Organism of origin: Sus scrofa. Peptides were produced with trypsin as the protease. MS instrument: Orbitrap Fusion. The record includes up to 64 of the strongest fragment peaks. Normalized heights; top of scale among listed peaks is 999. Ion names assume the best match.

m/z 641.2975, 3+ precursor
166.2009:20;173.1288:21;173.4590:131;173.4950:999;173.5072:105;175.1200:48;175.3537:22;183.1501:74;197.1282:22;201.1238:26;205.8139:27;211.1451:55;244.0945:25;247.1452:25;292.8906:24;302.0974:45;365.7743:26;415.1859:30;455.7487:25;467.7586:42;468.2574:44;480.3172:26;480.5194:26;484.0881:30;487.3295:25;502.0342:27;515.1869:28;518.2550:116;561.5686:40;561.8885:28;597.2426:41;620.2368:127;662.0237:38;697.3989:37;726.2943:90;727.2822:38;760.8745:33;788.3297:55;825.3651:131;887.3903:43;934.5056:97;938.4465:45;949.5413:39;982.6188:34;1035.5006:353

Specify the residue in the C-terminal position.
Residue: arginine (R).

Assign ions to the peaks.
y8 at 1035.5006; y6 at 825.3651; b5 at 620.2368; y8 2+ at 518.2550; y5 at 726.2943; b7 at 788.3297; y1 at 175.1200; y7 at 938.4465; b8 at 887.3903; y4 at 597.2426; b2 at 244.0945

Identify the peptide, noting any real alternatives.
1. DQDFNPAVPLVENFC(cm)R - very high

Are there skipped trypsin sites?
No.

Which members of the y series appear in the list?
y1, y4, y5, y6, y7 and y8.

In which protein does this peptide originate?
Prothrombin (F2, Q19AZ8), residues 249 to 264 (shared; other genes: 10).

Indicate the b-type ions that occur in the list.
b2, b5, b7 and b8.